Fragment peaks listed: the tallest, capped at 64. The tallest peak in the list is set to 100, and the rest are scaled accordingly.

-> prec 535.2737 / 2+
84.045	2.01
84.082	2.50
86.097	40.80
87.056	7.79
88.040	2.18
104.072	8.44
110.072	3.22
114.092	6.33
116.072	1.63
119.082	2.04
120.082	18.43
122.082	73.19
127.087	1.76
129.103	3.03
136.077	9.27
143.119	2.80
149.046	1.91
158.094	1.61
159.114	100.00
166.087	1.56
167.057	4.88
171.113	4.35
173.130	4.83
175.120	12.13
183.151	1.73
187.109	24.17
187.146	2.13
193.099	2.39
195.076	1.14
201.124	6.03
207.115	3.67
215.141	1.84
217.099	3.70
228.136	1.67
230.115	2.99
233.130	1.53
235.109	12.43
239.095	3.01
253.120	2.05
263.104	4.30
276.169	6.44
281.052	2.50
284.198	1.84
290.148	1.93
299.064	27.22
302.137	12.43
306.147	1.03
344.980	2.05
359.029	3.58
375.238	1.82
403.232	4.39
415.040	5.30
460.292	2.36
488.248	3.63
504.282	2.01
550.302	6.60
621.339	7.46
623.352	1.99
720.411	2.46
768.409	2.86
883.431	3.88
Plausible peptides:
* SVDFAFIDR (99%)
Modified residues: none
Elemental formula: C49H72N12O15
Calculated mass: 1068.5240 Da
Precursor error: +8.3 ppm
Bond coverage: 7 of 8
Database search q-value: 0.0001
Source protein: Hemelipoglycoprotein, putative (IscW_ISCW012423, B7QGE2)
Protein positions: 654-662
Protein's organism: Ixodes scapularis
Peak assignments:
86.097,immonium L/I
88.040,immonium D
120.082,immonium F
158.094,y1-NH3
159.114,a2
175.120,y1
187.109,b2
235.109,DF-CO internal
263.104,DF internal
290.148,y2
302.137,b3
403.232,y3
550.302,y4
621.339,y5
768.409,y6
883.431,y7

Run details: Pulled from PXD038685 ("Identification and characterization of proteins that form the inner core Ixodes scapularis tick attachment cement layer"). Species in the dataset: Ixodes scapularis and Oryctolagus cuniculus. Experimental condition: extract: urea protein extract, trypsin digest. Cleaved with trypsin. Acquisition instrument: Q Exactive HF.